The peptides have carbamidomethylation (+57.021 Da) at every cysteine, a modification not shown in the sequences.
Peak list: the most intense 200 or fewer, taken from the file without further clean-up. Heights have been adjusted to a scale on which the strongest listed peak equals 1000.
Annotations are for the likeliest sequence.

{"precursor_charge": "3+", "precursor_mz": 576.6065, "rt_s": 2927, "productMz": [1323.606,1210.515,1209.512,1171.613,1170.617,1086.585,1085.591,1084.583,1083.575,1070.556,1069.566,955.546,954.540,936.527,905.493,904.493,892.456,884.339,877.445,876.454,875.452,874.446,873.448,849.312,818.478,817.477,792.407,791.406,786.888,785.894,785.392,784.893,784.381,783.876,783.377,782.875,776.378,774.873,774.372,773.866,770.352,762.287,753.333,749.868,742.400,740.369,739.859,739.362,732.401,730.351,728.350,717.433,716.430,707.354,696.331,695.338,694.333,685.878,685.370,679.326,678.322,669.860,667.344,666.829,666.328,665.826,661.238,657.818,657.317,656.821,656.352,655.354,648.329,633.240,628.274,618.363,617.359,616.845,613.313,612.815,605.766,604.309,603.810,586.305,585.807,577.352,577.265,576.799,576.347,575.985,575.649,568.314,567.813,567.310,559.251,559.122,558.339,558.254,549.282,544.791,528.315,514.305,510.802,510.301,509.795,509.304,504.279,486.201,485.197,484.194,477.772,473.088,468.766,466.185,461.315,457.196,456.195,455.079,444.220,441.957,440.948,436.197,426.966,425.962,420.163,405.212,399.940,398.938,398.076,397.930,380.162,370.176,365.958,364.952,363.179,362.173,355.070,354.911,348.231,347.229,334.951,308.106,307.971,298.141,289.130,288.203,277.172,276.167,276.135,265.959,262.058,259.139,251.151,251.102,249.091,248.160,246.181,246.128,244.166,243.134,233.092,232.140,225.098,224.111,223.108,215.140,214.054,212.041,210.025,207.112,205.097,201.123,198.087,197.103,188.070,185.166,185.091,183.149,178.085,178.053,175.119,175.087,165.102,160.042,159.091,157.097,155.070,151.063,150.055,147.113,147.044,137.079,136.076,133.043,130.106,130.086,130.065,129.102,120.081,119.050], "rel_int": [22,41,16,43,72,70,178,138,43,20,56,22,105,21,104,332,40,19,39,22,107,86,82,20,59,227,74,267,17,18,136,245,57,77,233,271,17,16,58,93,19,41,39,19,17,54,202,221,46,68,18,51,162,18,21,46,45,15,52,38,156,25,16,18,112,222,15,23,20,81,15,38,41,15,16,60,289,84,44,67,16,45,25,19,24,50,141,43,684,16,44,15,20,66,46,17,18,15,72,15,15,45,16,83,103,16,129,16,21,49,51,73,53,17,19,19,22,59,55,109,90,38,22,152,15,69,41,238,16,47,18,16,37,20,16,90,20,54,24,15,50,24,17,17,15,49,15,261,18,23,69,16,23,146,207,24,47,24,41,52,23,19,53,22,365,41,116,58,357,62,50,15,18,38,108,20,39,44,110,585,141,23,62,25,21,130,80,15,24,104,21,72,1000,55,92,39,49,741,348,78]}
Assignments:
m/z 175.119: y1
m/z 276.167: y2
m/z 405.212: y3
m/z 504.279: y4
m/z 617.359: y5
m/z 716.430: y6
m/z 817.477: y7
m/z 954.540: y8
m/z 477.772: y8(2+)
m/z 1069.566: y9
m/z 1170.617: y10
m/z 585.807: y10(2+)
m/z 665.826: y11(2+)
m/z 444.220: y11(3+)
m/z 739.362: y12(2+)
m/z 782.875: y13(2+)
m/z 251.102: b2
m/z 1323.606: b11
m/z 259.139: y2-17
m/z 936.527: y8-18
m/z 468.766: y8-18(2+)
m/z 656.821: y11-18(2+)
m/z 730.351: y12-18(2+)
m/z 773.866: y13-18(2+)
m/z 233.092: b2-18
m/z 380.162: b3-18
m/z 223.108: a2
m/z 370.176: a3
m/z 120.081: imm F
m/z 133.043: imm C(cam)
m/z 136.076: imm Y
m/z 137.079: imm Y M+1
m/z 224.111: a2 M+1
m/z 277.172: y2 M+1
m/z 586.305: y10(2+) M+1
m/z 618.363: y5 M+1
m/z 657.317: y11-18(2+) M+1
m/z 657.818: y11-18(2+) M+2
m/z 666.328: y11(2+) M+1
m/z 666.829: y11(2+) M+2
m/z 717.433: y6 M+1
m/z 739.859: y12(2+) M+1
m/z 774.372: y13-18(2+) M+1
m/z 774.873: y13-18(2+) M+2
m/z 783.377: y13(2+) M+1
m/z 783.876: y13(2+) M+2
m/z 784.381: y13(2+) M+3
m/z 818.478: y7 M+1
m/z 955.546: y8 M+1
m/z 1171.613: y10 M+1
Candidate: YSFCTDHTVLVQ[Deamidated]TR (99%)
PTMs: deamidation on Q12; Formula: C75H114N20O25S; Calculated mass: 1726.7985 Da; Precursor mass error: -0.5 ppm; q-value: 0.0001; Precursor neutral mass: 1726.798 Da; Order not fixed by the main ion series: none

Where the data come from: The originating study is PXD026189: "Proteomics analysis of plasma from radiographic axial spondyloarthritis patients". Taxonomy: Homo sapiens. Recorded for this sample: material: depleted plasma; time: baseline; treatment: none (pre-treatment); clinical group: axial spondyloarthritis, responder. Proteins were proteolysed with trypsin. The mass spectrometer was Q Exactive HF.